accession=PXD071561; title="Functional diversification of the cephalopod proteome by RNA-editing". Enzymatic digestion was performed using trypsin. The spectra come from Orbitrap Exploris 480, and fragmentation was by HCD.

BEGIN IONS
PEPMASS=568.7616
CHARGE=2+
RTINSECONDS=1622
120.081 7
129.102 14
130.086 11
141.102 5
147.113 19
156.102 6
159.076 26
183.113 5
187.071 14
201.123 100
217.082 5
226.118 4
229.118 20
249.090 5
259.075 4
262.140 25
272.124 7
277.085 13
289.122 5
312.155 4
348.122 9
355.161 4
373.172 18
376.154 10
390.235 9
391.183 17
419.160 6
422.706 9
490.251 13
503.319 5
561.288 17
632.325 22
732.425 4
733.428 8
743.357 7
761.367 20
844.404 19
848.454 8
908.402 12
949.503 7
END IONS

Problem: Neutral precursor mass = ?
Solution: 1135.509 Da, from (m/z − 1.00728) × 2.

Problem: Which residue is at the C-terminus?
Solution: The residue is lysine (K).

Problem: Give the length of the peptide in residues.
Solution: Residue count: 10.

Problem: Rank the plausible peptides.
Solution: DIM(+15.99)EAAVEDK
Confidence in the match: 99%

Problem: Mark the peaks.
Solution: y1-H2O 129.102; y1-NH3 130.086; y1 147.113; a2 201.123; b2 229.118; int. M(+15.99)E-CO 249.090; int. M(+15.99)E-H2O 259.075; y2 262.140; int. EAA 272.124; int. M(+15.99)E 277.085; b3-CH4SO 312.155; int. M(+15.99)EA 348.122; y3-H2O 373.172; b3 376.154; y3 391.183; int. M(+15.99)EAA 419.160; y4 490.251; y5 561.288; y6 632.325; y7-H2O 743.357; y7 761.367; y8-CH4SO 844.404; y8 908.402